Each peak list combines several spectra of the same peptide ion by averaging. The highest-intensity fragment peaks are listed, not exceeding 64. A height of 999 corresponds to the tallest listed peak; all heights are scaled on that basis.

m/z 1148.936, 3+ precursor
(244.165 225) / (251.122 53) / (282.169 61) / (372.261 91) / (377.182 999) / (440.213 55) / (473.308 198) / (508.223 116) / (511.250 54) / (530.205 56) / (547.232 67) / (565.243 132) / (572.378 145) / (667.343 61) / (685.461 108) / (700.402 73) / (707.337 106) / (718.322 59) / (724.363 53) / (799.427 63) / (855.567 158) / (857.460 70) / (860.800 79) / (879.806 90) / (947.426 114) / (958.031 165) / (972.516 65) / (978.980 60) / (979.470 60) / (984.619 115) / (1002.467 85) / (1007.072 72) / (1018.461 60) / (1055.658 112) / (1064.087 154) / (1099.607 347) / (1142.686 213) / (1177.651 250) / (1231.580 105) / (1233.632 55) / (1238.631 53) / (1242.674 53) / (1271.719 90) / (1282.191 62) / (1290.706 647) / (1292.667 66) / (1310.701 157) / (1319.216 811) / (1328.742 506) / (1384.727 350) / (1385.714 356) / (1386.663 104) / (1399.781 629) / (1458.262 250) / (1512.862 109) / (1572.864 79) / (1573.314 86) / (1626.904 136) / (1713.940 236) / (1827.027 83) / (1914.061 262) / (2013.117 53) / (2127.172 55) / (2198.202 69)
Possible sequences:
1. GLKTQFMGPEGVAN(+0.98)VSLSN(+0.98)IAGESAEGLLVTKPK, 0.80
2. GLKTQ(+0.98)FMGPEGVAN(+0.98)VSLSNIAGESAEGLLVTKPK, 0.10
Protein: Leu/Ile/Val-binding protein (livJ, P0AD96)
Taxon: Escherichia coli
Annotation for the first candidate: 244.17 = y2; 372.26 = y3; 377.18 = TQF internal; 473.31 = y4; 508.22 = TQFM internal; 572.38 = y5; 685.46 = y6; 855.57 = y8; 958.03 = y19²⁺; 984.62 = y9; 1142.69 = y11; 1271.72 = y12; 1328.74 = y13; 1385.71 = y28²⁺; 1399.78 = y14; 1512.86 = y15

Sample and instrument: The biological source of the sample is Escherichia coli. The fragments were produced by HCD.